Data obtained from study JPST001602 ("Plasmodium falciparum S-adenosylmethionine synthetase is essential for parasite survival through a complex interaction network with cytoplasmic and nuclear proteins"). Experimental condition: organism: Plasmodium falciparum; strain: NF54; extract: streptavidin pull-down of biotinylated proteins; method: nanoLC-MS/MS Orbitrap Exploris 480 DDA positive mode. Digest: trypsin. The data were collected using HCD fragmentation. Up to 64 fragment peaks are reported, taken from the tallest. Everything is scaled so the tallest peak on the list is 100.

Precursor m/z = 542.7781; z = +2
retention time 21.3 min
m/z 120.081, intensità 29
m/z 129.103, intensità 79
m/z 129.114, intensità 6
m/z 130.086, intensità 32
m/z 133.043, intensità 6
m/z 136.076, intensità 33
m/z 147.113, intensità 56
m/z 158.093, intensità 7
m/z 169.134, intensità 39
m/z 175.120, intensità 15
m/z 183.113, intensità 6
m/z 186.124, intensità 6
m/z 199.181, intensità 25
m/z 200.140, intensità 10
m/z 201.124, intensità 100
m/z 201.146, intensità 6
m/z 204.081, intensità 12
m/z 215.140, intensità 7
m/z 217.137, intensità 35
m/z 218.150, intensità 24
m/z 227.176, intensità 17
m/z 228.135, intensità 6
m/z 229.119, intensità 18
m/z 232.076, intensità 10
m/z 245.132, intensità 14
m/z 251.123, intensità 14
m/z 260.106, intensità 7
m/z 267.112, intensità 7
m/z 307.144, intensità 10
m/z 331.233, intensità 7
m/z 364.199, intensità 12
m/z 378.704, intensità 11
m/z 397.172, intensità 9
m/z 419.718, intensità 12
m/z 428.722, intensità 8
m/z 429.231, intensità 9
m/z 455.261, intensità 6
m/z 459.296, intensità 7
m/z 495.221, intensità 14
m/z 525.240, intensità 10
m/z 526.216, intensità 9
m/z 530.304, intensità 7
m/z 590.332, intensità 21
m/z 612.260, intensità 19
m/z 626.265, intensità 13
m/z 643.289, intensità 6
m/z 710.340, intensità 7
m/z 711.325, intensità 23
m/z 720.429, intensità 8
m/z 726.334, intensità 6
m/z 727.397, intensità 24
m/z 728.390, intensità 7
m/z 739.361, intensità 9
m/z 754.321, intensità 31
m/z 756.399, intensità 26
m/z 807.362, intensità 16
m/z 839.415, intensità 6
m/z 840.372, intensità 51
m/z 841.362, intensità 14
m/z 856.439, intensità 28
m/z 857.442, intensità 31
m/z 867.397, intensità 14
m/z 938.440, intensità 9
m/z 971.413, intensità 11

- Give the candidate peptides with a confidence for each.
    DIEHMQIAK	firm, 99%

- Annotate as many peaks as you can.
  129.103 y1-H2O; 130.086 y1-NH3; 147.113 y1; 200.140 y2-H2O; 201.124 a2; 218.150 y2; 229.119 b2; 331.233 y3; 364.199 y6 2+; 419.718 y7-H2O 2+; 428.722 y7 2+; 459.296 y4; 495.221 b4; 590.332 y5; 626.265 b5; 727.397 y6; 754.321 b6; 839.415 y7-NH3; 856.439 y7; 867.397 b7; 938.440 b8